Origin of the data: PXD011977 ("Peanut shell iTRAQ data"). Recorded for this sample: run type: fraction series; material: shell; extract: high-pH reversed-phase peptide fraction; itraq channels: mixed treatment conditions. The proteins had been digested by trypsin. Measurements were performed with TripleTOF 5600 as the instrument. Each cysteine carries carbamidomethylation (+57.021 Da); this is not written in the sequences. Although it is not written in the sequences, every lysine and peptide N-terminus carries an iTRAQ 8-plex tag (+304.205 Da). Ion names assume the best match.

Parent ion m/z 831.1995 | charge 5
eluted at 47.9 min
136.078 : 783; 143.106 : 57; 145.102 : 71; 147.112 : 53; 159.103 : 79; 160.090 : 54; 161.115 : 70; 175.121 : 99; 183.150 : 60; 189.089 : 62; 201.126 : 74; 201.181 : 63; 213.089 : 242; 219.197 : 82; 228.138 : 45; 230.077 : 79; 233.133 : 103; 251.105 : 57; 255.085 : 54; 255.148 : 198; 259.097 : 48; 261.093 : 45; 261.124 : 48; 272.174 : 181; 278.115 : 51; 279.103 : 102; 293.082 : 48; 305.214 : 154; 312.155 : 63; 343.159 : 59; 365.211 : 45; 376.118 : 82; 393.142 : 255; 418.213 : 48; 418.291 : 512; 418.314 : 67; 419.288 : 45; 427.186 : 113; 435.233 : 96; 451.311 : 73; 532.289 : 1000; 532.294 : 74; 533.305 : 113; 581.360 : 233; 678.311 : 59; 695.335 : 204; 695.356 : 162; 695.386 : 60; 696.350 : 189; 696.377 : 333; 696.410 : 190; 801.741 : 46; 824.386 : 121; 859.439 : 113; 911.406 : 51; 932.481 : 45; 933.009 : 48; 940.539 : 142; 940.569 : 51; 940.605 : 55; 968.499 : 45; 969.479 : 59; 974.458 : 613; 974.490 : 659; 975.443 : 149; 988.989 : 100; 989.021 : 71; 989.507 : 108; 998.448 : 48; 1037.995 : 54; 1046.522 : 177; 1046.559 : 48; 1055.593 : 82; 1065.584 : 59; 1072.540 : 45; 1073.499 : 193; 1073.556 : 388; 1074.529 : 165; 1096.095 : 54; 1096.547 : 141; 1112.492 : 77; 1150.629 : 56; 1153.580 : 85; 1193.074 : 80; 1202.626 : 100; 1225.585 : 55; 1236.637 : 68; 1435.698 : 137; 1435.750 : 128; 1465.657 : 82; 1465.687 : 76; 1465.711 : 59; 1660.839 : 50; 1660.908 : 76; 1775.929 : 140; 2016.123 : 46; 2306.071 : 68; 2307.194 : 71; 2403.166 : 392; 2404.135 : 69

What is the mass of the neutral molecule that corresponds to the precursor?
With 1.00728 as the proton mass, (m/z − 1.00728) × 5 = 4150.961 Da.

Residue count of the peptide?
Residue count: 34.

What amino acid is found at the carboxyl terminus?
Residue: arginine (R).

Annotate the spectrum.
{"y1 +R": 175.12, "y2 +P": 272.17, "y3 +Y": 435.23, "y4 +P": 532.29, "y5 +Y": 695.36, "y6 +E": 824.39, "y8 +SS": 998.45, "y10 +GG": 1112.49, "y11 +L": 1225.59, "y13 +PI": 1435.70, "y16 +LAR": 1775.93, "y18 2+ +NS": 989.02, "y19 2+ +D": 1046.52, "y21 2+ +DV": 1153.58, "y22 +P": 2403.17, "y22 3+": 801.74, "b1 +I": 418.29, "b2 +Y": 581.36, "b3 +D": 696.38, "b4 +Y": 859.44, "b5 +D": 974.49, "b6 +V": 1073.56, "b9 +YND": 1465.69, "y2-NH3": 255.15, "y3-NH3": 418.21, "y19-NH3 2+": 1038.00, "y22-H2O 2+": 1193.07, "internal PD": 213.09, "internal ND": 230.08, "internal YP": 261.12, "internal YN": 278.12, "internal PDV": 312.16, "internal NDL": 343.16, "internal YND": 393.14, "Y immonium": 136.08, "tag ion": 305.21}

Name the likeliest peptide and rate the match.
{"IYDYDVYNDLGNPDVDNSLARPILGGSSEYPYPR": "99%"}

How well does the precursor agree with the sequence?
Error in ppm: -11.0 (calculated m/z 831.2086).